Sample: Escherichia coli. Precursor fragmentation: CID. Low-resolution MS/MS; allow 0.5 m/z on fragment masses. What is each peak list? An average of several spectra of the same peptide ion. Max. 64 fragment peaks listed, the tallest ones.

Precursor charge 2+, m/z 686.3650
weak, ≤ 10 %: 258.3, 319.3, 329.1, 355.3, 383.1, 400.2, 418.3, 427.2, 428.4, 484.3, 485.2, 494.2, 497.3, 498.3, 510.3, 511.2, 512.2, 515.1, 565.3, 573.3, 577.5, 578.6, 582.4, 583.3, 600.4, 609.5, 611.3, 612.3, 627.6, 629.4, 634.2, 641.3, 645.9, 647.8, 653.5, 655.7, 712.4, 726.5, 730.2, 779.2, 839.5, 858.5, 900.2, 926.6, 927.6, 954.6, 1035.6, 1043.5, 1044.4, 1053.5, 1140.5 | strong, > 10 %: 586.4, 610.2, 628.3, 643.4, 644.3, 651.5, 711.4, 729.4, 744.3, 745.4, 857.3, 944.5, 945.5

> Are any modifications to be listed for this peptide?
No, none to report.

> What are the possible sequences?
* AEQVSITPQVSGR (confident, 99%)

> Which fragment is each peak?
744.3: y7
643.4: y6
944.5: y9
610.2: b6-H2O
745.4: y7 isotope
857.3: y8
945.5: y9 isotope
711.4: b7-H2O
644.3: y6 isotope
729.4: b7
628.3: b6
586.4: y11^2+
577.5: y11-H2O^2+
515.1: b5
1043.5: y10
319.3: y3
329.1: b3
1053.5: b10
1044.4: y10 isotope
418.3: y4
498.3: b5-NH3
629.4: b6 isotope
497.3: b5-H2O
1035.6: b10-H2O

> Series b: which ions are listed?
b3, b5, b6, b7 and b10.

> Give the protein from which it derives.
Uncharacterized protein YdhJ (ydhJ, P76185), residues 42 to 54.